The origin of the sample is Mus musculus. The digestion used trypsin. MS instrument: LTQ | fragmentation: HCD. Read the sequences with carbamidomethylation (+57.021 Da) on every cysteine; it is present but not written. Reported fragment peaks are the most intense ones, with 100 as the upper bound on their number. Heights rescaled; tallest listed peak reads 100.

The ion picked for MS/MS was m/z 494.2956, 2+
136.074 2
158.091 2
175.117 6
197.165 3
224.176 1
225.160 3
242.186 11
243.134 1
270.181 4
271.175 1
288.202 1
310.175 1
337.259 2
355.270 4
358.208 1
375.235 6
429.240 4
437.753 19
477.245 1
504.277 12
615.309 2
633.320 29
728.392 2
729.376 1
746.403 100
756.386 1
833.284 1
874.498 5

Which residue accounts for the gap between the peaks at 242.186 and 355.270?
Gap: 113.084 | Match: leucine or isoleucine (L/I) | Residue mass: 113.084

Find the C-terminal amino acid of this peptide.
Arginine (R).

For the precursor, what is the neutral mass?
It comes to 986.577 Da, via (m/z − 1.00728) × 2.

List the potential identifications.
LKLEESLR
Estimated confidence: high

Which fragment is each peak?
175.117 = y1, 288.202 = y2, 375.235 = y3, 504.277 = y4, 633.320 = y5, 746.403 = y6, 874.498 = y7, 437.753 = y7^2, 242.186 = b2, 355.270 = b3, 158.091 = y1-NH3, 271.175 = y2-NH3, 358.208 = y3-NH3, 615.309 = y5-H2O, 728.392 = y6-H2O, 729.376 = y6-NH3, 429.240 = y7-NH3^2, 224.176 = b2-H2O, 225.160 = b2-NH3, 337.259 = b3-H2O, 243.134 = internal-LE

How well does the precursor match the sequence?
Expected m/z 494.2953; deviation +0.6 ppm.

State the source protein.
ATP-sensitive inward rectifier potassium channel 10 (Kcnj10, Q9JM63), residues 355 to 362.

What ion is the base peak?
Peak m/z 746.403 -> y6: the last 6 residues (LEESLR), charge 1+.